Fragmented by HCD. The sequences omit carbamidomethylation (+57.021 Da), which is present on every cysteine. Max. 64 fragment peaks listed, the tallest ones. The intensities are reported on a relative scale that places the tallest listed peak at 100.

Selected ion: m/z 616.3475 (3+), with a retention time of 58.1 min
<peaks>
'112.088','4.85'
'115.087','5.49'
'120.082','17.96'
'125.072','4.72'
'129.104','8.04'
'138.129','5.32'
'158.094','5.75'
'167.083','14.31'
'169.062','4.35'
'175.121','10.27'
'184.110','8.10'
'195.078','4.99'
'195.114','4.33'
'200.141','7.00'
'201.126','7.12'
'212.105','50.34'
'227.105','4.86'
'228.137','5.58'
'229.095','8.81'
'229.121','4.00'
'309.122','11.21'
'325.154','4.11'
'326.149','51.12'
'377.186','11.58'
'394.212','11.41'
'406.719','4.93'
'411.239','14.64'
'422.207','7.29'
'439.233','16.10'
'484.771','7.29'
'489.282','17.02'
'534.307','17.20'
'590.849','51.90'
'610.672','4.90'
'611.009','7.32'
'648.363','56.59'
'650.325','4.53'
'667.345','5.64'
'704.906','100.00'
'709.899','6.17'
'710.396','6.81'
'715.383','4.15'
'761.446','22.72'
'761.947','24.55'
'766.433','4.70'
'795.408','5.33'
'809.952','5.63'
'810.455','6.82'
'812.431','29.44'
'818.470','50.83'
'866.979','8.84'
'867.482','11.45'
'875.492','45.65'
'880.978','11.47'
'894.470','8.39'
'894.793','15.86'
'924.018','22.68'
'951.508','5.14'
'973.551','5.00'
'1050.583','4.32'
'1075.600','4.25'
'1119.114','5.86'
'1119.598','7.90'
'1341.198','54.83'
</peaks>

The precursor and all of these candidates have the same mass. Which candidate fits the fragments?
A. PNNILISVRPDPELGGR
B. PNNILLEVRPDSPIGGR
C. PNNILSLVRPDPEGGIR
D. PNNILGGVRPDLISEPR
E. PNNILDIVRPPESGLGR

PNNILDIVRPPESGLGR, candidate E. Ion matches (b and y): 9 for A, 9 for B, 9 for C, 9 for D and 17 for E.

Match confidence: 99%
Peaks accounted for: imm. R-NH3 (112.088), y1-NH3 (158.094), y1 (175.121), a2 (184.110), b2-NH3 (195.078), PP internal (195.114), NI-CO internal (200.141), LD-CO internal (201.126), b2 (212.105), PE internal (227.105), NI internal (228.137), NN internal (229.095), LD internal (229.121), b3-NH3 (309.122), b3 (326.149), y8^2+ (406.719), a4 (411.239), b4-NH3 (422.207), b4 (439.233), y9^2+ (484.771), y5 (489.282), y10^2+ (534.307), y11^2+ (590.849), parent-NH3^3+ (610.672), parent-NH3^3+ M+1 (611.009), y12^2+ (648.363), b6-NH3 (650.325), b6 (667.345), y13^2+ (704.906), y7 (715.383), y14^2+ (761.446), y14^2+ M+1 (761.947), y8-NH3 (795.408), y15-NH3^2+ (809.952), y15-NH3^2+ M+1 (810.455), y8 (812.431), y15^2+ (818.470), y16-NH3^2+ (866.979), y16-NH3^2+ M+1 (867.482), y16^2+ (875.492), parent^2+ (924.018), y9-NH3 (951.508), y10-NH3 (1050.583)